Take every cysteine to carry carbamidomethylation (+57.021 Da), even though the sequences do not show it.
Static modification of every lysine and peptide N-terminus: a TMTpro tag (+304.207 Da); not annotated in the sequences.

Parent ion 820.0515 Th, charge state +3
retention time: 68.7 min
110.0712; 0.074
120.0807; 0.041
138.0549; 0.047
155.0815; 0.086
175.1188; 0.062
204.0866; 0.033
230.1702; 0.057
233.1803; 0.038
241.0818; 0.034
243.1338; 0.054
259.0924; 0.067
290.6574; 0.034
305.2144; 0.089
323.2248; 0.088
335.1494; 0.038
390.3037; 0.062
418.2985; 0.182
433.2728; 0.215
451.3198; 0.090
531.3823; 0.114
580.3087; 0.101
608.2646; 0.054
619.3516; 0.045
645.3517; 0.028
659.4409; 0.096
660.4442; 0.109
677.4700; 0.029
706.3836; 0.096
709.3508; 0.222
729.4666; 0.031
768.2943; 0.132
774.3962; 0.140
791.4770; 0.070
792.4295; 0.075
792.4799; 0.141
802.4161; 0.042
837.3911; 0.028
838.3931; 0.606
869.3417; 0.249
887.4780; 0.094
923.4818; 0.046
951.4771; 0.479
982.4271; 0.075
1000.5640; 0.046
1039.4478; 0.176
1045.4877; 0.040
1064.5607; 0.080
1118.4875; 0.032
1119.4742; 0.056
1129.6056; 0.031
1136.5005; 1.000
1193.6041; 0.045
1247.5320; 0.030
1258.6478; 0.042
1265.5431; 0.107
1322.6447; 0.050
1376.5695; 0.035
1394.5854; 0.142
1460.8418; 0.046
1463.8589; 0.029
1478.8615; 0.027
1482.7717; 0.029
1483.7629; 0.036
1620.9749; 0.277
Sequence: QM[Oxidation]EELIEEPGLTCCICR
Chance of being right: 0.99
Calculated monoisotopic mass: 2457.1333 Da
Explained intensity: 69%
Bond coverage: 15 of 16
From protein: E3 ubiquitin-protein ligase UBR4 (Ubr4, Q2TL32)
Protein positions: 4837-4853
Species: Rattus norvegicus
Measured neutral mass: 2457.133 Da
Fragment assignments:
internal-PG: 155.0815
y1: 175.1188
internal-EE-H2O: 241.0818
internal-EL: 243.1338
internal-EE: 259.0924
tag ion: 305.2144
y2: 335.1494
b1: 433.2728
b2: 580.3087
y4: 608.2646
b3-CH4SO: 645.3517
b3: 709.3508
y5: 768.2943
b4-CH4SO: 774.3962
b4: 838.3931
y6: 869.3417
b5-CH4SO: 887.4780
a5: 923.4818
b5: 951.4771
y7: 982.4271
b6-CH4SO: 1000.5640
y8: 1039.4478
b6: 1064.5607
y9-H2O: 1118.4875
y9-NH3: 1119.4742
b7-CH4SO: 1129.6056
y9: 1136.5005
b7: 1193.6041
y10-H2O: 1247.5320
b8-CH4SO: 1258.6478
y10: 1265.5431
b8: 1322.6447
y11-H2O: 1376.5695
y11: 1394.5854

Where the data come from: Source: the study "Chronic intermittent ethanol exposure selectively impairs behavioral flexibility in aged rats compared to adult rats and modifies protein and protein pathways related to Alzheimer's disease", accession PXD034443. The analysed material came from Rattus norvegicus. Sample conditions: material: hippocampus; time: aged (70 weeks old at start); tmt mix: ethanol gavage and water gavage rats; fraction: 8. The peptides result from digestion with trypsin. Measurements were performed with Q Exactive HF as the instrument.